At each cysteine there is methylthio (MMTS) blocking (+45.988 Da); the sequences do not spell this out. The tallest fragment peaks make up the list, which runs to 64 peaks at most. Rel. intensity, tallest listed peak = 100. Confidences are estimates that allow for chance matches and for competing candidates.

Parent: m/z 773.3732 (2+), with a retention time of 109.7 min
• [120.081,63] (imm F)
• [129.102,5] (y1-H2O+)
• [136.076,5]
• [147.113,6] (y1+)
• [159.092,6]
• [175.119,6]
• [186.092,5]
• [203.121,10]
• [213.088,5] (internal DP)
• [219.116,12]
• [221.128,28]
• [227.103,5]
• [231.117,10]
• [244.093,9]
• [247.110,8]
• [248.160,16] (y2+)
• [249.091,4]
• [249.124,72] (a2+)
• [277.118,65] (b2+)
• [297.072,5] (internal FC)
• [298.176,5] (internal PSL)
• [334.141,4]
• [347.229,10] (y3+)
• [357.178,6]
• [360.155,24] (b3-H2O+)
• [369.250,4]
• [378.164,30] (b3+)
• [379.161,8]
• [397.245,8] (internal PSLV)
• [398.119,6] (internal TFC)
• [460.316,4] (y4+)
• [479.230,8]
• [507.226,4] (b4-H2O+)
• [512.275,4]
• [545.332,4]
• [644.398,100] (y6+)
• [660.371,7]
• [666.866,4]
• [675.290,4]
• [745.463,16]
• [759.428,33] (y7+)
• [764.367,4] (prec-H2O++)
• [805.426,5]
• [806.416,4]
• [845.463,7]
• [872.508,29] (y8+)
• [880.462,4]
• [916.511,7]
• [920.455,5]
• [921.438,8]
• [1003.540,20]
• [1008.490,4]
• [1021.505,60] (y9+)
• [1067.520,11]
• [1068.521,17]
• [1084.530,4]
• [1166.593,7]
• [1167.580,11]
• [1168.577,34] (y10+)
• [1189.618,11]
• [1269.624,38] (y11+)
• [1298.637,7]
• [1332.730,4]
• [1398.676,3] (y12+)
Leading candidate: FETFCLDPSLVTK, probability 0.99
Mods: only the fixed ones; Molecular formula: C70H108N14O21S2; Calculated monoisotopic mass: 1544.7255 Da; Intensity explained: 67%; Backbone bonds with an ion: 11 of 12; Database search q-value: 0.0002; Precursor neutral mass: 1544.732 Da; Order not shown by the fragments: P8-S9
Likely co-fragmented peptide: M(+15.99)VMVFDMEGLSLR, charge 2, m/z 772.37; its peaks: 175.12 -> y1+, 247.11 -> b2+, 805.43 -> y7+, 920.46 -> y8+, 1067.52 -> y9+, 1166.59 -> y10+

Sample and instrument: Sample: Rattus norvegicus. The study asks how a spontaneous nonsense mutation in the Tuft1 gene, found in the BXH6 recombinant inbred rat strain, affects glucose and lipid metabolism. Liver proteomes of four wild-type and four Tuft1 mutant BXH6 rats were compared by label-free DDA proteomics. Experimental condition: strain: BXH6 recombinant inbred; material: liver; genotype: Tuft1 nonsense mutant. Digestion: trypsin. Instrument: Orbitrap Exploris 480 (fragmentation by HCD).